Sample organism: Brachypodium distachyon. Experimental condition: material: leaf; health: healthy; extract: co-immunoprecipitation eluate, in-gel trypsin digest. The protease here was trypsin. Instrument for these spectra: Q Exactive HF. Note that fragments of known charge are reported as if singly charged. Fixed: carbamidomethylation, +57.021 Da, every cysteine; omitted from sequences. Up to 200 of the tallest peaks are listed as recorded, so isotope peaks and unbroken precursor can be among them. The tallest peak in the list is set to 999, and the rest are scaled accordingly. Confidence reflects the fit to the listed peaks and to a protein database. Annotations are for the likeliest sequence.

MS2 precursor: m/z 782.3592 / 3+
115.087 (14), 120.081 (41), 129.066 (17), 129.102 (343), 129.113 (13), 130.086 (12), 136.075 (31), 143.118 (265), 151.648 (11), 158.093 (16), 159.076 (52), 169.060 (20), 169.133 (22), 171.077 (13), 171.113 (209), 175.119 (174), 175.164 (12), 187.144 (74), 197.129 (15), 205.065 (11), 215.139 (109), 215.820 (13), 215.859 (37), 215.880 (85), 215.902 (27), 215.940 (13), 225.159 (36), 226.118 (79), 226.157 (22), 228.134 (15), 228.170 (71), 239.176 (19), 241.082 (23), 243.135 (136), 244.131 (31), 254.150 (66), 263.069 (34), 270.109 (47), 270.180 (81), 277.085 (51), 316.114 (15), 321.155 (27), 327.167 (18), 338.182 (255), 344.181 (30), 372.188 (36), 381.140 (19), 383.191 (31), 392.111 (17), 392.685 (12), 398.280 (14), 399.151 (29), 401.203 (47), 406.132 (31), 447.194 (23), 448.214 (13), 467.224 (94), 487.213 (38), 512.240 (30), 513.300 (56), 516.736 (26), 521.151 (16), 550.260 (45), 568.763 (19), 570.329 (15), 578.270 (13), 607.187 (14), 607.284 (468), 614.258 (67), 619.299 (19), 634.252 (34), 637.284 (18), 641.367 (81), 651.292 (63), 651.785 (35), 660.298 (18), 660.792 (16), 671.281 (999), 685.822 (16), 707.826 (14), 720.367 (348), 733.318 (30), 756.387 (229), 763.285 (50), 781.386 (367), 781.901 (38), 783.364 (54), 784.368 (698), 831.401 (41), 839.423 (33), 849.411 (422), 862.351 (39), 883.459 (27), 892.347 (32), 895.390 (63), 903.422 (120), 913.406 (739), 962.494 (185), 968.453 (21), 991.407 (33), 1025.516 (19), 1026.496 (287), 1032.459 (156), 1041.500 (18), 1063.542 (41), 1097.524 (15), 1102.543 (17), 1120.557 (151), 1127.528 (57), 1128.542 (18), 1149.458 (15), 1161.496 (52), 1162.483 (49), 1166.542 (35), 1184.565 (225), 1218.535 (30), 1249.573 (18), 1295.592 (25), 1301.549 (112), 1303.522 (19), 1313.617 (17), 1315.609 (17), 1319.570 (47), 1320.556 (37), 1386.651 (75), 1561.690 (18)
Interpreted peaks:
175.119  y1
338.182  y2
467.224  y3
614.258  y4
671.281  y5
784.368  y6
392.685  y6^2
913.406  y7
1026.496  y8
1127.528  y9
1184.565  y10
1313.617  y11
171.113  b2
270.180  b3
398.280  b4
513.300  b5
570.329  b6
641.367  b7
756.387  b8
903.422  b9
1032.459  b10
516.736  b10^2
1161.496  b11
1218.535  b12
1319.570  b13
660.298  b13^2
1561.690  b15
158.093  y1-NH3
321.155  y2-NH3
550.260  y4-CH4SO
607.284  y5-CH4SO
720.367  y6-CH4SO
849.411  y7-CH4SO
895.390  y7-H2O
962.494  y8-CH4SO
1063.542  y9-CH4SO
1120.557  y10-CH4SO
1166.542  y10-H2O
1295.592  y11-H2O
839.423  b9-CH4SO
1301.549  b13-H2O
651.292  b13-H2O^2
651.785  b13-NH3^2
707.826  b14-H2O^2
143.118  a2
129.066  internal GA
159.076  internal GT
187.144  internal TL-CO
197.129  internal TL-H2O
205.065  internal GM[+15.9949]
215.139  internal TL
228.170  internal VK
243.135  internal LE
263.069  internal DM[+15.9949]
277.085  internal M[+15.9949]E
316.114  internal EEG
344.181  internal TLE
372.188  internal KDGA
392.111  internal DM[+15.9949]E
401.203  internal EGTL
521.151  internal DM[+15.9949]EE
129.113  immonium R
136.075  immonium Y
Plausible peptides:
  GLVKDGADM[+15.9949]EEGTLEIGM[+15.9949]EYR (99%)
Modified residues: oxidation on M9 and oxidation on M18
Chemical formula: C97H157N25O38S2
Share of listed intensity explained: 76%
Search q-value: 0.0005
Species: Brachypodium distachyon